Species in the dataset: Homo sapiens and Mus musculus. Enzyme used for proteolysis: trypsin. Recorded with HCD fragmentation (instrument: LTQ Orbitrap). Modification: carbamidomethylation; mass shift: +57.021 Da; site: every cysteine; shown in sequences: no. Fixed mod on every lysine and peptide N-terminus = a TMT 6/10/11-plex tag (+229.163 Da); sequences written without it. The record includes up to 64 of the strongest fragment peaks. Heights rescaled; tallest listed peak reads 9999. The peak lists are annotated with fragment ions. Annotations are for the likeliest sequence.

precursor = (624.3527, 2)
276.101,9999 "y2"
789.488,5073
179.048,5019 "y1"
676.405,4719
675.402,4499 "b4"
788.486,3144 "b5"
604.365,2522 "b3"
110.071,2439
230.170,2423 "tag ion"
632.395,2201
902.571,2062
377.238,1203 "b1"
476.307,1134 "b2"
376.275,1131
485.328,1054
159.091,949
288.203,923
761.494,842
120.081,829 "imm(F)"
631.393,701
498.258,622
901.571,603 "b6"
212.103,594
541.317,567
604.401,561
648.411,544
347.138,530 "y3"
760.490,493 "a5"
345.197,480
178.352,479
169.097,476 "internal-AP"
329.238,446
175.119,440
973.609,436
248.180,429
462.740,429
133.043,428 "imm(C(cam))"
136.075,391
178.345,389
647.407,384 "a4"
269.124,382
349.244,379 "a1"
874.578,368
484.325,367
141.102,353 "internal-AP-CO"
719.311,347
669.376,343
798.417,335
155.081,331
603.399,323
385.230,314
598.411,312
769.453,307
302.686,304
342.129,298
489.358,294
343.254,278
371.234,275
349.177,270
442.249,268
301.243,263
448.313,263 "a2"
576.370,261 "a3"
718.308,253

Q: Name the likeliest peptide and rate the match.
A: FVQALLAPC (prob. 0.99)

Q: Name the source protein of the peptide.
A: Lipase maturation factor 2 (LMF2, Q9BU23, Homo sapiens), residues 651 to 659.

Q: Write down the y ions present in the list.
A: y1, y2 and y3.

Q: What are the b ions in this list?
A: b1, b2, b3, b4, b5 and b6.